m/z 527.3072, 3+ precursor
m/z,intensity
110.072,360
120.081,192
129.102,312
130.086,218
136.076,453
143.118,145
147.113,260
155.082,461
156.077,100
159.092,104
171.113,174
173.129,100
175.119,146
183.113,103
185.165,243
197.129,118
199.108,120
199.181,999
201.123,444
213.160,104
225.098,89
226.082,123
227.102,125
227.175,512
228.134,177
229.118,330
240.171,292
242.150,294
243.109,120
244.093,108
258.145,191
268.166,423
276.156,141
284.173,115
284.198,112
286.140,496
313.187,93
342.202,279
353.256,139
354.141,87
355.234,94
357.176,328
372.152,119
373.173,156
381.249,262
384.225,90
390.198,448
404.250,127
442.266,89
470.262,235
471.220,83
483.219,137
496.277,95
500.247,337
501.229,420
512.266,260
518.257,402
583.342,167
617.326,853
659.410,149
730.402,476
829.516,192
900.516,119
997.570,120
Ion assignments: 147.113 is y1, 276.156 is y2, 390.198 is y3, 518.257 is y4, 617.326 is y5, 730.402 is y6, 900.516 is y8, 997.570 is y9, 227.175 is b2, 342.202 is b3, 583.342 is b6, 129.102 is y1-H2O, 130.086 is y1-NH3, 258.145 is y2-H2O, 373.173 is y3-NH3, 500.247 is y4-H2O, 501.229 is y4-NH3, 199.181 is a2, 143.118 is internal-LG-CO, 155.082 is internal-PG, 171.113 is internal-LG, 185.165 is internal-IV-CO, 201.123 is internal-LD-CO, 213.160 is internal-IV, 226.082 is internal-NE-H2O, 228.134 is internal-VQ, 229.118 is internal-LD, 242.150 is internal-LGA, 243.109 is internal-QN, 244.093 is internal-NE, 268.166 is internal-PGI, 284.198 is internal-GII, 286.140 is internal-DLG, 354.141 is internal-QNE-H2O, 357.176 is internal-DLGA, 372.152 is internal-QNE, 381.249 is internal-PGII, 471.220 is internal-VQNE
Match: LLDLGAPGIIVQNEK
Match confidence: 99%
Mods: none; Molecular formula: C71H122N18O22; Bond coverage: 10 of 14; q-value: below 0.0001; Measured neutral mass: 1578.900 Da; Order not fixed by the main ion series: L4-A6, G8-I9

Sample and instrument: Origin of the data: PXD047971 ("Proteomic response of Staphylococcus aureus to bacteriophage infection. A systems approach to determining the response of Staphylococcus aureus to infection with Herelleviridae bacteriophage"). Sample from Staphylococcus aureus. Conditions of this sample: strain: SA191REV (sequence type 239); material: cells; medium: LB. The proteins were cleaved with trypsin. Spectra were acquired on Q Exactive HF.